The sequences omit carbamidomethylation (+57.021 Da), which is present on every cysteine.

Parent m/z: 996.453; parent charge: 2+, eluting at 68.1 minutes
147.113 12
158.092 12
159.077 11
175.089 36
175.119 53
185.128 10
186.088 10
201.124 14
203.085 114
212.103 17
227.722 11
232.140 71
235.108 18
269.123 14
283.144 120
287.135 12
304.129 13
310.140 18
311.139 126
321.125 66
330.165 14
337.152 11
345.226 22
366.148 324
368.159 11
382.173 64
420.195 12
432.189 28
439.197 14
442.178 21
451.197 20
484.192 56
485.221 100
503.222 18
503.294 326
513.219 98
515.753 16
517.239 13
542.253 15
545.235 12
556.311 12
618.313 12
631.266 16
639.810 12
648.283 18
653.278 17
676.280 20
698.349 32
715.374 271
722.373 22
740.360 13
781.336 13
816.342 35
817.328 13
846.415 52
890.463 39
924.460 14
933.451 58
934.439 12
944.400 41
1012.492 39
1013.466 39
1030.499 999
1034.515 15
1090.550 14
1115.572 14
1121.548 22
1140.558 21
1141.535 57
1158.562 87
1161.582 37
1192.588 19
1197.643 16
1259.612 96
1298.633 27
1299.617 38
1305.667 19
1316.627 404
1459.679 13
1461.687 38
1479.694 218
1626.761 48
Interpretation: MAYFYGTQPSMPDGTLGR, very strong, 99%
PTMs: none
Elemental formula: C88H130N22O27S2
Monoisotopic mass: 1990.8917 Da
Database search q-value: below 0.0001
From protein: Uncharacterized protein (MXAN_5488, Q1D142)
Measured neutral mass: 1990.891 Da
Matched peaks:
m/z 158.092: y1-NH3
m/z 159.077: int(GT)
m/z 175.089: a2
m/z 175.119: y1
m/z 203.085: b2
m/z 232.140: y2
m/z 235.108: int(AY)
m/z 269.123: int(GTQ-H2O)
m/z 283.144: int(YF-CO)
m/z 287.135: int(GTQ)
m/z 311.139: int(YF)
m/z 345.226: y3
m/z 366.148: b3
m/z 368.159: int(FYG)
m/z 485.221: a4
m/z 503.294: y5
m/z 513.219: b4
m/z 515.753: y10++
m/z 648.283: a5
m/z 676.280: b5
m/z 698.349: y7-NH3
m/z 715.374: y7
m/z 816.342: b7-H2O
m/z 846.415: y8
m/z 933.451: y9
m/z 944.400: b8-H2O
m/z 1012.492: y10-H2O
m/z 1013.466: y10-NH3
m/z 1030.499: y10
m/z 1140.558: y11-H2O
m/z 1141.535: y11-NH3
m/z 1158.562: y11
m/z 1259.612: y12
m/z 1316.627: y13
m/z 1461.687: y14-H2O
m/z 1479.694: y14
m/z 1626.761: y15
Further peaks fit a co-eluting peptide: SLVANAMLASGSPAPYDTVK (2+, m/z 996.51): y1 147.113, b2 201.124, b6 556.311, y6 722.373, y8 890.463, y10 1034.515, y11 1121.548, y12 1192.588, y13 1305.667

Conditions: The sample was prepared from Myxococcus xanthus DK 1622. The digesting enzyme was trypsin. Mass spectrometer used: Q Exactive.